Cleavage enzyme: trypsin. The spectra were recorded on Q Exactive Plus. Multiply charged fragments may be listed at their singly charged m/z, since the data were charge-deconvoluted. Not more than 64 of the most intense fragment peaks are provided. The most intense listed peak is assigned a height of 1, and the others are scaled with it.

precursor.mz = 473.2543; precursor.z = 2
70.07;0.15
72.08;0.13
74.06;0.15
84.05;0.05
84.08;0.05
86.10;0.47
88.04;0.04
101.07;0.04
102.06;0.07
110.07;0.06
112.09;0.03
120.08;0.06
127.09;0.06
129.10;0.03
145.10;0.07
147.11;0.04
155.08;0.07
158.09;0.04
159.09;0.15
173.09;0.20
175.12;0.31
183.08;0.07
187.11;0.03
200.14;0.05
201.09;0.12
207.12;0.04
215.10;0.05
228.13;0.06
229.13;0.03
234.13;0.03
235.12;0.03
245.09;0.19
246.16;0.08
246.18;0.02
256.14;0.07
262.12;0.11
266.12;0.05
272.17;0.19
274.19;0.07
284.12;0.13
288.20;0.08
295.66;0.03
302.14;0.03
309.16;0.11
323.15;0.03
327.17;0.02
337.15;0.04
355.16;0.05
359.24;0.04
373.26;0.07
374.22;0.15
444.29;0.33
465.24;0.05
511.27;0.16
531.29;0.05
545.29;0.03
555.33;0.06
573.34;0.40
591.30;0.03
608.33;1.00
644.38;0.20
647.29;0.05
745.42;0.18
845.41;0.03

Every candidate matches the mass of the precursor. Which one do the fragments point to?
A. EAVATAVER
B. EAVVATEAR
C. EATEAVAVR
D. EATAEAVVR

Candidate D, EATAEAVVR.

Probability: 0.99
Peak annotations: 72.08: immonium V; 74.06: immonium T; 84.05: immonium E-H2O; 102.06: a1; 112.09: immonium R-NH3; 158.09: y1-NH3; 173.09: a2; 175.12: y1; 183.08: b2-H2O; 201.09: b2; 274.19: y2; 284.12: b3-H2O; 302.14: b3; 355.16: b4-H2O; 373.26: y3; 444.29: y4; 555.33: y5-H2O; 573.34: y5; 644.38: y6; 745.42: y7